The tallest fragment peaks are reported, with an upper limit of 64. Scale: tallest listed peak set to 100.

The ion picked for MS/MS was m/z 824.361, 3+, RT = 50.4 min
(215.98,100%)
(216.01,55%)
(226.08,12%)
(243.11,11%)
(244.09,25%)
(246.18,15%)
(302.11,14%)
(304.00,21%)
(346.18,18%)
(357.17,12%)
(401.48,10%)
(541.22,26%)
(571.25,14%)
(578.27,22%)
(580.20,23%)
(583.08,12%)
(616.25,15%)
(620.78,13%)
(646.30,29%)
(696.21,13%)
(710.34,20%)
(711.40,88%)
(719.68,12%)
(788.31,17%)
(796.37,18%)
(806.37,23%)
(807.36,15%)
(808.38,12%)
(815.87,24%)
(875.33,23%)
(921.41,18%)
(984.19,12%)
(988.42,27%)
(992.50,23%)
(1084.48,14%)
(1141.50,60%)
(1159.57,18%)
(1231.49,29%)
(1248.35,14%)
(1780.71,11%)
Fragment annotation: nothing assigned
Peptide: no confident match
Observed mass: 2470.061 Da

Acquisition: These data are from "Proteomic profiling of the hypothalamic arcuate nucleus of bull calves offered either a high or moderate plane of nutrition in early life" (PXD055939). The sample originates from Bos taurus. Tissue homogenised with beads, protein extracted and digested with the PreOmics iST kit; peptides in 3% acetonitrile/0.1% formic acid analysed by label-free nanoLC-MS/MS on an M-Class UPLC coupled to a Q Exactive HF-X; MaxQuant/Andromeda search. Sample details: material: hypothalamic arcuate nucleus. The proteins had been digested by trypsin. Precursors were fragmented using HCD.